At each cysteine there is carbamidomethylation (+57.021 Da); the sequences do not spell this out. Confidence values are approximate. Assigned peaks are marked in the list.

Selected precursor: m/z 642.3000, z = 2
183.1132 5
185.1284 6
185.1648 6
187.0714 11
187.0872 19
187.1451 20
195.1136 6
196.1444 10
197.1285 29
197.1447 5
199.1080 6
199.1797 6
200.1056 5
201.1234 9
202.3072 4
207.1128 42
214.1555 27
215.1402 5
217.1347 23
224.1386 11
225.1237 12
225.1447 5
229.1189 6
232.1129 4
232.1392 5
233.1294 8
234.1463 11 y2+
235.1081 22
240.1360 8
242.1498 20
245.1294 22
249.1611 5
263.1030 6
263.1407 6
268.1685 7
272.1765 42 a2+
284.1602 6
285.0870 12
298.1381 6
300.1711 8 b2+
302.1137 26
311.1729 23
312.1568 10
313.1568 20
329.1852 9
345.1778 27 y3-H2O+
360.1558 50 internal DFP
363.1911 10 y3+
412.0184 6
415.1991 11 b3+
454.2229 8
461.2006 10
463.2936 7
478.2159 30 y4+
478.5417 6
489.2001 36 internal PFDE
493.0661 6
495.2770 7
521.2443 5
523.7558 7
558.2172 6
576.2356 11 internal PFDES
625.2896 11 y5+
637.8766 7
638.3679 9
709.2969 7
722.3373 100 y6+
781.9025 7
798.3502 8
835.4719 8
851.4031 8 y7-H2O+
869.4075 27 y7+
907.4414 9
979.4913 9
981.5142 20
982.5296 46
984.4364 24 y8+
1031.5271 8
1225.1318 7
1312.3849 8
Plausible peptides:
- IWDFPFDESK (0.99)
Elemental formula: C62H82N12O18 | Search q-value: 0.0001 | Observed mass: 1282.585 Da | Order not fixed by the main ion series: I1-W2, S9-K10

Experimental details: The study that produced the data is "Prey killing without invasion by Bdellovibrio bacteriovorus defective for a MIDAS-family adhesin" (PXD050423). The sample: organism: Escherichia coli prey with Bdellovibrio bacteriovorus predator; strain: B. bacteriovorus HD100 Δbd0875 on E. coli S17-1; material: empty bdelloplasts enriched by Percoll gradient; genotype: predator deletion of bd0875 (MIDAS adhesin). The proteins had been digested by trypsin. Mass spectrometer: Q Exactive. Fragmentation method: HCD.